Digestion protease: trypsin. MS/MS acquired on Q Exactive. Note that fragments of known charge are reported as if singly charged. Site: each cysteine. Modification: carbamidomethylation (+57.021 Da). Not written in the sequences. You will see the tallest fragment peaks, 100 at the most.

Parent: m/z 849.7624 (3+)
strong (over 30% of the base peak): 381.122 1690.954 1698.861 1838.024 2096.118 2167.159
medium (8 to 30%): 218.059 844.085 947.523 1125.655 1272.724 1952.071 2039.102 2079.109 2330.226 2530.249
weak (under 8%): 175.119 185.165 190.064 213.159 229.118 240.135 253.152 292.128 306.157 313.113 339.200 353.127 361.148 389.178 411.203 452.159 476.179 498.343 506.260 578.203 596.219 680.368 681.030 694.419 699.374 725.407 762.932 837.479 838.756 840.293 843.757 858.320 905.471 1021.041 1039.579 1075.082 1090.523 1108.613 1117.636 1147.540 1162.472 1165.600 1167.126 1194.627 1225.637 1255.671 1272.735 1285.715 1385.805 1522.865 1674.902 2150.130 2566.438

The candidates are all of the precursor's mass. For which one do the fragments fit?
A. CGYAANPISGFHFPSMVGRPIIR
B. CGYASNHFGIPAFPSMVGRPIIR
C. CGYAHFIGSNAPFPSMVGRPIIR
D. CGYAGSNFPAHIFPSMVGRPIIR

Best fit: D
A count of matched b and y ions gives 11 for A, 11 for B, 11 for C and 18 for D.

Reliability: 0.99
Explained peaks:
y1: 175.119
y4: 498.343
y10: 1125.655
y11: 1272.724
y12: 1385.805
y13: 1522.865
y15: 1690.954
y16: 1838.024
y17: 1952.071
y18: 2039.102
y19: 2096.118
y20: 2167.159
y21: 2330.226
b2: 218.059
b3: 381.122
b4: 452.159
b6: 596.219
b11: 1162.472
y19-NH3: 2079.109
y20-NH3: 2150.130
y20-H2O++: 1075.082
b6-H2O: 578.203
b8-NH3: 840.293
a2: 190.064
a3: 353.127
p-H2O+++: 843.757
p-NH3+++: 844.085
internal GYA: 292.128
internal PAH: 306.157